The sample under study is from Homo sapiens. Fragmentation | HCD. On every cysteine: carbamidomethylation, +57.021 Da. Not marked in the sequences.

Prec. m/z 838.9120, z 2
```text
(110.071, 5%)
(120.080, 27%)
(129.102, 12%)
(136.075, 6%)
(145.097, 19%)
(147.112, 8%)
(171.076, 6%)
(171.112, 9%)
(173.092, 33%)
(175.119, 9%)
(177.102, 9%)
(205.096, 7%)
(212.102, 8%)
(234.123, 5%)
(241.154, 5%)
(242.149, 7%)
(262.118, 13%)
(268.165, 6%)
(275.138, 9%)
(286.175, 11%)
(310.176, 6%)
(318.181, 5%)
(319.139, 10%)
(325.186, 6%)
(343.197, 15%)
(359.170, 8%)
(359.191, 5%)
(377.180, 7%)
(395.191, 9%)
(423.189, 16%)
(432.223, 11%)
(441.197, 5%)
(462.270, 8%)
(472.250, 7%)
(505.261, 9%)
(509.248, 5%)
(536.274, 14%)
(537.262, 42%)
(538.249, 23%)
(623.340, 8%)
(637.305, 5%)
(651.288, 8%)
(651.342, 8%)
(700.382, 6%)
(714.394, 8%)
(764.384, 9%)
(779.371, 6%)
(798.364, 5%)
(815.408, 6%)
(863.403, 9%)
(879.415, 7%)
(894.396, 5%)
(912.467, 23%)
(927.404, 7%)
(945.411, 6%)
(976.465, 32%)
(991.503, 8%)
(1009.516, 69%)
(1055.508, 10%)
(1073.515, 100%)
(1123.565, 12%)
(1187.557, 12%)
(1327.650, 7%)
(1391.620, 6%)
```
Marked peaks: 147.112 [y1 +K]; 423.189 [y3 +M(+15.99)E]; 536.274 [y4 +I]; 764.384 [y6 +LD]; 879.415 [y7 +D]; 976.465 [y8 +P]; 1073.515 [y9 +P]; 537.262 [y9++]; 1187.557 [y10 +N]; 173.092 [b2 +TA]; 286.175 [b3 +L]; 343.197 [b4 +G]; 129.102 [y1-H2O]; 359.191 [y3-CH4SO]; 700.382 [y6-CH4SO]; 815.408 [y7-CH4SO]; 912.467 [y8-CH4SO]; 1009.516 [y9-CH4SO]; 1055.508 [y9-H2O]; 505.261 [y9-CH4SO++]; 1123.565 [y10-CH4SO]; 1327.650 [y12-CH4SO]; 268.165 [b3-H2O]; 325.186 [b4-H2O]; 472.250 [b5-H2O]; 145.097 [a2]; 171.112 [internal LG]; 177.102 [internal GF-CO]; 205.096 [internal GF]; 212.102 [internal NP]; 234.123 [internal FN-CO]; 242.149 [internal ALG]; 262.118 [internal FN]; 318.181 [internal LGF]; 319.139 [internal GFN]; 359.170 [internal FNP]; 432.223 [internal LGFN]; 441.197 [internal PDLD]; 538.249 [internal PPDLD]; 120.080 [immonium F]
Matches: {"TALGFNPPDLDIM(+15.99)EK": "firm"}
Formula: C74H117N17O25S | Precursor error: -2.0 ppm | Intensity explained: 80% | Bonds covered: 11 of 14 | Protein's organism: Homo sapiens